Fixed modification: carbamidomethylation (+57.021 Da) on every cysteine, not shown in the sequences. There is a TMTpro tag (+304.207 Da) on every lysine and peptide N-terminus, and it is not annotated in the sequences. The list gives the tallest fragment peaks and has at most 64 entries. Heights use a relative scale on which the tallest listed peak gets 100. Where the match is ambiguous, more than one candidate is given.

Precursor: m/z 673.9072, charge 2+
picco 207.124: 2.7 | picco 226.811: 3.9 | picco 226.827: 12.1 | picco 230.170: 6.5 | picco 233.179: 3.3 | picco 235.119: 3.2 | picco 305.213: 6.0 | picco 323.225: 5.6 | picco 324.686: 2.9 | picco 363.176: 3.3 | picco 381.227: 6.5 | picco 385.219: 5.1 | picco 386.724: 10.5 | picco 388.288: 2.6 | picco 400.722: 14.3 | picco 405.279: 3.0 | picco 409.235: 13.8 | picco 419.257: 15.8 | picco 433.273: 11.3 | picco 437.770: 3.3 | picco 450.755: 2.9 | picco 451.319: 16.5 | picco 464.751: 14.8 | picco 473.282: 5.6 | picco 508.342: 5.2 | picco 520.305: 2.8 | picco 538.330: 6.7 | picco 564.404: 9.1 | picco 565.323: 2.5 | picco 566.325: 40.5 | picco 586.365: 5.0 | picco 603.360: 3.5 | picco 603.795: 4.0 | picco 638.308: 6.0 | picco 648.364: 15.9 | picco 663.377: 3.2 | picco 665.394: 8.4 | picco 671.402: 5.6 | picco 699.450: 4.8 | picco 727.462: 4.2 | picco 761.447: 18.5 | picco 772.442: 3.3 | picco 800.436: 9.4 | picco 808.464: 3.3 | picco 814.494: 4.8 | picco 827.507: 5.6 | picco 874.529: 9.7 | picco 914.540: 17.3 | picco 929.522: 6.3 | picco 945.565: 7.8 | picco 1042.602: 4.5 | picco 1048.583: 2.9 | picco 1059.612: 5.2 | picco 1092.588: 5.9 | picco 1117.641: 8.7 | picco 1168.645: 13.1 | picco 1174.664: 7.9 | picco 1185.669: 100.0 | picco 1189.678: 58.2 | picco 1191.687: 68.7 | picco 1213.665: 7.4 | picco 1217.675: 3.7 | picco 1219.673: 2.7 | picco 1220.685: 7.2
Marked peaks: 473.28 y4, 586.37 y5 +L, 699.45 y6 +L, 827.51 y7 +Q, 914.54 y8 +S, 433.27 b1 +Q, 520.31 b2 +S, 648.36 b3 +Q, 761.45 b4 +L, 874.53 b5 +L, 945.57 b6 +A, 1059.61 b7 +N, 385.22 y3-17, 405.28 a1, 665.39 p-17^2, 305.21 whole tag
Peptide: QSQLLANLR
P(correct): 0.99
Mods: only the fixed ones | Matched intensity: 19% | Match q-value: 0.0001 | Measured neutral mass: 1345.800 Da | Order not fixed by the main ion series: L8-R9
Likely interfering peptide: NFPHQYDSYLK [z=3] - 451.32 y1, 564.40 y2, 566.33 b2, 663.38 b3, 727.46 y3, 800.44 b4, 814.49 y4, 929.52 y5, 1092.59 y6

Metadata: The proteins were cleaved with trypsin. The mass spectrometer was Orbitrap Fusion Lumos.